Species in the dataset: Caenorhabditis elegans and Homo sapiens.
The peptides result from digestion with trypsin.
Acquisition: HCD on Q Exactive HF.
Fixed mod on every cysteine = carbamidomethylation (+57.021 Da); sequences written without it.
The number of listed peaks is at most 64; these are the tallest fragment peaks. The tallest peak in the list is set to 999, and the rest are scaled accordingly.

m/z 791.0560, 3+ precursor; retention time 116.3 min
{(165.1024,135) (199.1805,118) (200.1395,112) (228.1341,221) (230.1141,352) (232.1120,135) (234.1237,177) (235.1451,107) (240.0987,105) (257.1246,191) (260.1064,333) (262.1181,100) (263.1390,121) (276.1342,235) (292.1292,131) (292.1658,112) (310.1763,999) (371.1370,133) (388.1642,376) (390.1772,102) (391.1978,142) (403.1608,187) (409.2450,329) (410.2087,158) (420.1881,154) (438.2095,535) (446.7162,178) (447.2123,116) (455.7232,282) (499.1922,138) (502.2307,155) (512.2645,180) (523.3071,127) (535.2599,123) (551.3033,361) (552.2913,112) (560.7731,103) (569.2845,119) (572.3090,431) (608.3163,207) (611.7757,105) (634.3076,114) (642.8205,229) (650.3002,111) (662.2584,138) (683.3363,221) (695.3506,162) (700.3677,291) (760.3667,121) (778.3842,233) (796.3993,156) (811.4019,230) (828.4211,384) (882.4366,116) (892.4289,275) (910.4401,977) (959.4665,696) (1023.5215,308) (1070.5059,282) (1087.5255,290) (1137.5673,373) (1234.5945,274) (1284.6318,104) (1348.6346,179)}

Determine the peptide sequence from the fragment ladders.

The precursor ion at m/z 791.0560 carries charge 3+, so its neutral mass is 2370.146 Da.

The y ions, taken from the C-terminus, build up from water plus a proton (19.018):
y2 310.1763: +291.1585 = perhaps K + Y (order unknown)
y3 409.2450: +99.0687 = V
y4 572.3090: +163.0640 = Y
y5 700.3677: +128.0587 = Q
y6 828.4211: +128.0534 = Q
y7 959.4665: +131.0454 = M
y8 1087.5255: +128.0590 = Q
y9 1234.5945: +147.0690 = F
y10 1348.6346: +114.0401 = N
Last y ion to MH+: 1022.52 = unidentified residues

From the N-terminus, the b series, with one proton (1.007) as its origin:
b2 230.1141: +229.1068 = perhaps Q + T (order unknown)
b4 438.2095: +208.0954 = perhaps A + H (order unknown)
b6 608.3163: +170.1068 = perhaps A + V, or G + L/I (order unknown)
b7 695.3506: +87.0343 = S
b8 796.3993: +101.0487 = T
b9 910.4401: +114.0408 = N
b10 1023.5215: +113.0814 = L/I
b11 1137.5673: +114.0458 = N
b12 1284.6318: +147.0645 = F

These singly charged ions give only part of the sequence: [229.1068][208.0954][170.1068]STNLNFQMQQYV[291.1585]. Any L could be I.

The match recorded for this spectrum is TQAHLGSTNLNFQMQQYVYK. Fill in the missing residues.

TQ weighs 229.106, for the gap of 229.1068.
AH weighs 208.096, for the gap of 208.0954.
LG weighs 170.106, for the gap of 170.1068.
YK weighs 291.158, for the gap of 291.1585.
Peptide mass: 2370.143 Da (calculated).

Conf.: 99%
Annotation: [(200.14, "int. NL-CO"), (228.13, "int. NL"), (230.11, "b2"), (232.11, "int. QM-CO"), (234.12, "int. NF-CO"), (235.15, "int. YV-CO"), (257.12, "int. QQ"), (260.11, "int. QM"), (262.12, "int. NF"), (263.14, "int. YV"), (276.13, "int. FQ"), (292.13, "int. QY"), (292.17, "y2-H2O"), (310.18, "y2"), (388.16, "int. QMQ"), (390.18, "int. NFQ"), (391.20, "int. QYV"), (409.25, "y3"), (420.19, "int. QQY"), (438.21, "b4"), (446.72, "b9-H2O^2+"), (447.21, "b9-NH3^2+"), (455.72, "b9^2+"), (512.26, "b10^2+"), (560.77, "b11-NH3^2+"), (569.28, "b11^2+"), (572.31, "y4"), (608.32, "b6"), (634.31, "b12-NH3^2+"), (642.82, "b12^2+"), (683.34, "y5-NH3"), (695.35, "b7"), (700.37, "y5"), (778.38, "b8-H2O"), (796.40, "b8"), (811.40, "y6-NH3"), (828.42, "y6"), (892.43, "b9-H2O"), (910.44, "b9"), (959.47, "y7"), (1023.52, "b10"), (1070.51, "y8-NH3"), (1087.53, "y8"), (1137.57, "b11"), (1234.59, "y9"), (1284.63, "b12"), (1348.63, "y10")]